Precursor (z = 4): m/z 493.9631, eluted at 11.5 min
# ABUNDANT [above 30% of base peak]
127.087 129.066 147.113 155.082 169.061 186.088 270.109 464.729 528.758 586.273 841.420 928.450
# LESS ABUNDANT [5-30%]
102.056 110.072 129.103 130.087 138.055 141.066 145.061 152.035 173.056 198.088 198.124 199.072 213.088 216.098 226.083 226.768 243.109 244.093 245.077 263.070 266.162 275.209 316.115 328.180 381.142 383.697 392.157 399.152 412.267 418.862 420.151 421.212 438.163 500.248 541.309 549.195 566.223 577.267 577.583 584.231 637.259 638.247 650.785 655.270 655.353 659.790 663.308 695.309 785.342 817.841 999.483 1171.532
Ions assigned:
- 586.27: y_11(2+)
- 186.09: b_2
- 464.73: y_8(2+)
- 528.76: y_10(2+)
- 169.06: b_2-NH3
- 928.45: y_8
- 127.09: GP-CO internal
- 129.07: GA internal
- 270.11: GPD internal
- 841.42: y_7
- 155.08: GP internal
- 147.11: y_1
- 130.09: y_1-NH3
- 637.26: b_7-H2O
- 695.31: y_13(2+)
- 655.35: y_5
- 659.79: y_12(2+)
- 173.06: DG internal
- 243.11: b_3
- 500.25: y_9(2+)
- 655.27: b_7
- 412.27: y_3
- 275.21: y_2
- 421.21: y_7(2+)
- 129.10: y_1-H2O
- 213.09: PD internal
- 577.27: y_11-H2O(2+)
- 438.16: b_5-NH3
- 399.15: GPDE internal
- 226.08: b_3-NH3
- 263.07: M[Oxidation]D internal
- 102.06: Imm-E
- 110.07: Imm-H
- 638.25: b_7-NH3
- 266.16: HK internal
- 650.79: y_12-H2O(2+)
- 663.31: y_13-CH4SO(2+)
- 328.18: y_5(2+)
- 216.10: GAS internal
- 145.06: SG internal
- 245.08: DE internal
- 584.23: b_6
- 244.09: EN internal
- 198.09: GAS-H2O internal
- 999.48: y_9
- 566.22: b_6-H2O
- 1171.53: y_11
- 541.31: y_4
- 577.58: y_16(3+)
- 198.12: y_3-NH3(2+)
- 316.12: DEA internal
- 383.70: y_6-H2O(2+)
Candidate: GQGPDEAM[Oxidation]DGASGENEHKK
Probability: 99%
Molecular formula: C77H121N25O34S
Theoretical neutral mass: 1971.8228 Da
Error: +0.2 ppm
Share of listed intensity explained: 88%
Order not fixed by the main ion series: G1-Q2, P4-E6, G13-E14

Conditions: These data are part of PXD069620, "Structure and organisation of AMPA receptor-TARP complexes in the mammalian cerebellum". Sample species: Sus scrofa domesticus. Recorded for this sample: material: cerebellar synaptosome AMPA receptor complexes; treatment: GluA4 nanobody (Nb74) pull-down. Digest: trypsin. Fragment spectra were generated by HCD and measured on Q Exactive Plus.